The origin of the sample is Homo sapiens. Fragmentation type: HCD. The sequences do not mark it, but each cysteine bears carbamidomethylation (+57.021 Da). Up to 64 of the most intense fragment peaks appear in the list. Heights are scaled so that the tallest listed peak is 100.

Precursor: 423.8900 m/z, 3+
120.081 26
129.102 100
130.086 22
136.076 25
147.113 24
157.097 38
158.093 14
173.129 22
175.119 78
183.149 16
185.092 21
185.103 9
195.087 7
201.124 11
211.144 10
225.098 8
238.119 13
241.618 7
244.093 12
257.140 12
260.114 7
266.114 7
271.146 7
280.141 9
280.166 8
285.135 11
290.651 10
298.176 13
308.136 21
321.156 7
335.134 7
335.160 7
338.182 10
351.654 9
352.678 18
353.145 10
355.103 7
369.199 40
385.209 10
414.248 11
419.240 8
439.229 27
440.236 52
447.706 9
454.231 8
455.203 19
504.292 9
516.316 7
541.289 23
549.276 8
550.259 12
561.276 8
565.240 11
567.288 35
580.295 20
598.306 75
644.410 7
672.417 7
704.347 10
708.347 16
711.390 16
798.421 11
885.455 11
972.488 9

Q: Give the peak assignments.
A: y1 (175.119) | y3 (369.199) | y3++ (185.103) | y4 (440.236) | y5 (541.289) | y5++ (271.146) | y6 (598.306) | y7 (711.390) | y8 (798.421) | y9 (885.455) | y10 (972.488) | b2 (185.092) | b3 (298.176) | b4 (385.209) | y1-NH3 (158.093) | y6-H2O (580.295) | y6-H2O++ (290.651) | b3-H2O (280.166) | b5-H2O (454.231) | a2 (157.097) | internal LS-CO (173.129) | internal PL-CO (183.149) | internal GH (195.087) | internal LS (201.124) | internal PL (211.144)

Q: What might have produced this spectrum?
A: {"SPLSSSLGTAGHR": 0.99}

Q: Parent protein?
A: SH3 domain-containing kinase-binding protein 1 (SH3KBP1, Q96B97), residues 572 to 584.

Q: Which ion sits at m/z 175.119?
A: m/z 175.119 is labelled y1, which refers to the last residue (R), charge 1+.